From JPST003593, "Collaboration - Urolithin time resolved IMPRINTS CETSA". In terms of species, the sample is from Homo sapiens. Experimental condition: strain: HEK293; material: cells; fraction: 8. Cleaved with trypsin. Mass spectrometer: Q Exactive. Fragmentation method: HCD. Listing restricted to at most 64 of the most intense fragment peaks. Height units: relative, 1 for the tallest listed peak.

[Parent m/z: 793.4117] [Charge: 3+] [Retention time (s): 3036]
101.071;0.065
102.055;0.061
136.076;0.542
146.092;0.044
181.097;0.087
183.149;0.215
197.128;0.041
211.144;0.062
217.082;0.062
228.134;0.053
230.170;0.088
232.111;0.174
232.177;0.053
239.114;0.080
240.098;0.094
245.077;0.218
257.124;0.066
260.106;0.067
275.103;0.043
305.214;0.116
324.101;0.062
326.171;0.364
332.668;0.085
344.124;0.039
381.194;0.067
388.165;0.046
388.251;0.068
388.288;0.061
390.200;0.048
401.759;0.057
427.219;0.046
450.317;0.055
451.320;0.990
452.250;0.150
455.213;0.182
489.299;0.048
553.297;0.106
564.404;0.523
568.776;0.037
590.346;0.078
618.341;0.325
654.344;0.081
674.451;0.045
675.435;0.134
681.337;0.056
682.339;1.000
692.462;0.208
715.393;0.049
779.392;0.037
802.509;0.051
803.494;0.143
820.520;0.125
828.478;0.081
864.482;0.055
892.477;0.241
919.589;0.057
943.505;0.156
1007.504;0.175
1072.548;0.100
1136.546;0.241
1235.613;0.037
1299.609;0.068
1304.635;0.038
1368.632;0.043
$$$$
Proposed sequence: [TMTpro]-M[Oxidation]TEPIDEYC[Carbamidomethyl]VQQLK[TMTpro]
How sure: firm
Alternative assignments: nothing close
Modifications: a TMTpro tag on the N-terminus, oxidation on M1, carbamidomethylation on C9 and a TMTpro tag on K14 | Formula: C91[13C]14H170N20[15N]4O33S2 | Calculated mass: 2377.2155 Da | Explained intensity: 85% | Observed mass: 2377.213 Da | Peptide ends: one end was not made by the enzyme | Order taken from the database: none
Fragment matches: immonium Q at 101.071, immonium E at 102.055, immonium Y at 136.076, int. PI-CO at 183.149, int. PI at 211.144, int. DE-CO at 217.082, int. VQ at 228.134, int. C[Carbamidomethyl]V-CO at 232.111, int. DE at 245.077, int. QQ at 257.124, int. C[Carbamidomethyl]V at 260.106, cleaved tag at 305.214, int. YC[Carbamidomethyl] at 324.101, int. PID at 326.171, int. C[Carbamidomethyl]VQ at 388.165, y1 at 451.320, b1 at 452.250, int. EPID at 455.213, b2-CH4SO at 489.299, b2 at 553.297, y2 at 564.404, b3-CH4SO at 618.341, a3 at 654.344, y3-H2O at 674.451, y3-NH3 at 675.435, b3 at 682.339, y3 at 692.462, b4-CH4SO at 715.393, b4 at 779.392, y4-H2O at 802.509, y4-NH3 at 803.494, y4 at 820.520, b5-CH4SO at 828.478, a5 at 864.482, b5 at 892.477, y5 at 919.589, b6-CH4SO at 943.505, b6 at 1007.504, b7-CH4SO at 1072.548, b7 at 1136.546, b8-CH4SO at 1235.613, b8 at 1299.609